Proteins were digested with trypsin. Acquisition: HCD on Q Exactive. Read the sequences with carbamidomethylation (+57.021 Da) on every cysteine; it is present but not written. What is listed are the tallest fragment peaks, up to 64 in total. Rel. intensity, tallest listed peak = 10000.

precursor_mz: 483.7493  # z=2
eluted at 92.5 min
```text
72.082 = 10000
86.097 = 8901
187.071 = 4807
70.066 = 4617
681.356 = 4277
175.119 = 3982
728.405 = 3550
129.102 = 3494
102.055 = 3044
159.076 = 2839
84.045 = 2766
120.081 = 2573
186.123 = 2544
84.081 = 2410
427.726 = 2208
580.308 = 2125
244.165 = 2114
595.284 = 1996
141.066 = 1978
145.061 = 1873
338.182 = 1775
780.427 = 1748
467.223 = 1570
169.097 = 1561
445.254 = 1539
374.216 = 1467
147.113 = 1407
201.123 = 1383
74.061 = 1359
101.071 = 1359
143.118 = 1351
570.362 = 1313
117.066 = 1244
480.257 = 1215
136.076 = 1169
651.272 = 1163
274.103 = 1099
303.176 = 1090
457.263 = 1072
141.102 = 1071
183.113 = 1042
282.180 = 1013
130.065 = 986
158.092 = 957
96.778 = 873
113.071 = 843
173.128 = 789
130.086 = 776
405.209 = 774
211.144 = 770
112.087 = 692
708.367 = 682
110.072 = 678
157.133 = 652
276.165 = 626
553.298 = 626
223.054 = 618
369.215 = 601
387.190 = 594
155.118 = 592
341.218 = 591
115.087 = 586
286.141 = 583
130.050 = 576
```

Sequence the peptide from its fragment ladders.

The neutral mass is 965.484 Da for the 2+ precursor at m/z 483.7493.

Stepping through the y ions from the C-terminus, beginning from water plus a proton (19.018):
y1 175.119: +156.101 = R
y2 338.182: +163.063 = Y
y3 467.223: +129.041 = E
y4 580.308: +113.085 = L/I
y5 681.356: +101.048 = T
y6 780.427: +99.071 = V
The whole peptide (MH+) lies 186.06 above the last y ion, matching a gap (could be W, or A + D, or E + G, in either order)

Here is the b series, read from the N-terminus and starting from a proton (1.007):
b ion 187.071: +186.064 = a gap (could be W, or A + D, or E + G, in either order)
b ion 286.141: +99.070 = V
b ion 387.190: +101.049 = T

Putting the steps together: (186.064 Da)VTLEYR. This is not a full sequence. L = Leu or Ile.

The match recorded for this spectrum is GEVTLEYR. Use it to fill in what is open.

The gap of 186.064 is GE, calculated 186.064.
The peptide's calculated mass is 965.482 Da.

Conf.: 0.99
Peak labels: imm V = 72.082, imm T = 74.061, imm E-H2O = 84.045, imm L/I = 86.097, imm E = 102.055, imm R-NH3 = 112.087, imm Y = 136.076, y1-NH3 = 158.092, a2 = 159.076, y1 = 175.119, b2 = 187.071, b3 = 286.141, y2 = 338.182, b4 = 387.190, y3 = 467.223, y4 = 580.308, y5 = 681.356, y6 = 780.427